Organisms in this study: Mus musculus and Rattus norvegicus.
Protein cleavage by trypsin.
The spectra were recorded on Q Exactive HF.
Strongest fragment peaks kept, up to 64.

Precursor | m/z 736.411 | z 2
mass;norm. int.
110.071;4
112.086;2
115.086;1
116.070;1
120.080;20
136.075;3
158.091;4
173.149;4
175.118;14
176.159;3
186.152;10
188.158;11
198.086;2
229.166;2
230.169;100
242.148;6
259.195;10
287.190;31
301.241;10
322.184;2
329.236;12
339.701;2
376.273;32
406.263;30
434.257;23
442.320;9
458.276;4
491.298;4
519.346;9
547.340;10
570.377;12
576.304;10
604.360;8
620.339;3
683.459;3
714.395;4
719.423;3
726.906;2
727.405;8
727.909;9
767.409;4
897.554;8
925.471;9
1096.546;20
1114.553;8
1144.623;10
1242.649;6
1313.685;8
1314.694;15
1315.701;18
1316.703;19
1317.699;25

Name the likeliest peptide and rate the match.
1. (tmt)-GFIGTFEDK(tmt) (confidence 0.99)

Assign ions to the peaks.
[(120.080, "imm(F)"), (230.169, "tag ion"), (259.195, "a1"), (287.190, "b1"), (376.273, "y1"), (406.263, "a2"), (434.257, "b2"), (491.298, "y2"), (519.346, "a3"), (547.340, "b3"), (604.360, "b4"), (620.339, "y3"), (727.405, "p-18^2+"), (727.909, "p-18^2+ isotope"), (767.409, "y4"), (925.471, "y6"), (1096.546, "b8")]

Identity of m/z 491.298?
It is y2 at m/z 491.298: the last 2 residues (DK), charge 1+.

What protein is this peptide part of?
Platelet-derived growth factor receptor beta (Pdgfrb, Q05030, Rattus norvegicus), residues 177 to 185; it is shared, with other genes numbering 1.